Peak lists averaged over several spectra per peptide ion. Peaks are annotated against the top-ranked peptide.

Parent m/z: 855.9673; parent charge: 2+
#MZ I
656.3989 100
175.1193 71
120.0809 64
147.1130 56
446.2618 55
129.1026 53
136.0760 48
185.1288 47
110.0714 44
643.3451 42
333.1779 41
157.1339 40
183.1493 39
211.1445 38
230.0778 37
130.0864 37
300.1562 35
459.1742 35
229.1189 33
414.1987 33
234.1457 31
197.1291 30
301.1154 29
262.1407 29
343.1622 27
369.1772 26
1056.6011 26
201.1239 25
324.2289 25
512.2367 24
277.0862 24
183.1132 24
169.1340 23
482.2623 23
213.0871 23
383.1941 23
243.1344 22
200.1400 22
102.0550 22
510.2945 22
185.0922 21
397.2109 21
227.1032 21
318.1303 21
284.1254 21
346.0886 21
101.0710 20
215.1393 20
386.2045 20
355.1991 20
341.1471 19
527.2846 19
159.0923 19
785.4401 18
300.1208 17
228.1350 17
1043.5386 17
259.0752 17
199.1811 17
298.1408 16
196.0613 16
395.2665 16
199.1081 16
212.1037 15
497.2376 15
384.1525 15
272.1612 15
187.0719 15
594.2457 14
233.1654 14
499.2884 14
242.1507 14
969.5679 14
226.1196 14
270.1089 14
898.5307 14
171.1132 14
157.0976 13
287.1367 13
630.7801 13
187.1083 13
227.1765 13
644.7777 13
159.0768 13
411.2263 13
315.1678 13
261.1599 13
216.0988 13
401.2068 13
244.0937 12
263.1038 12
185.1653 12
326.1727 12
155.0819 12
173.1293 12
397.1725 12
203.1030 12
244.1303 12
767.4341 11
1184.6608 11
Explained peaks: 147.1130 = y1 +K, 262.1407 = y2 +D, 333.1779 = y3 +A, 446.2618 = y4 +L, 656.3989 = y6 +PI, 785.4401 = y7 +E, 898.5307 = y8 +L, 969.5679 = y9 +A, 1056.6011 = y10 +S, 1184.6608 = y11 +Q, 185.1288 = b2 +LA, 300.1562 = b3 +D, 414.1987 = b4 +N, 527.2846 = b5 +L, 129.1026 = y1-H2O, 130.0864 = y1-NH3, 244.1303 = y2-H2O, 315.1678 = y3-H2O, 767.4341 = y7-H2O, 397.1725 = b4-NH3, 157.1339 = a2, 272.1612 = a3, 386.2045 = a4, 499.2884 = a5, 287.1367 = int(QSA), 301.1154 = int(ADN), 324.2289 = int(PIL), 343.1622 = int(DNL), 395.2665 = int(PILA), 401.2068 = int(SALE), 411.2263 = int(ALEP), 510.2945 = int(PILAD), 101.0710 = immonium Q, 102.0550 = immonium E
Peptide: LADNLQSALEPILADK [99%]
Backbone bonds with an ion: 13 of 15
Species: Escherichia coli
Order not shown by the fragments: L1-A2, P11-I12

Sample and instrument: Biological source: Escherichia coli. The fragments were produced by HCD.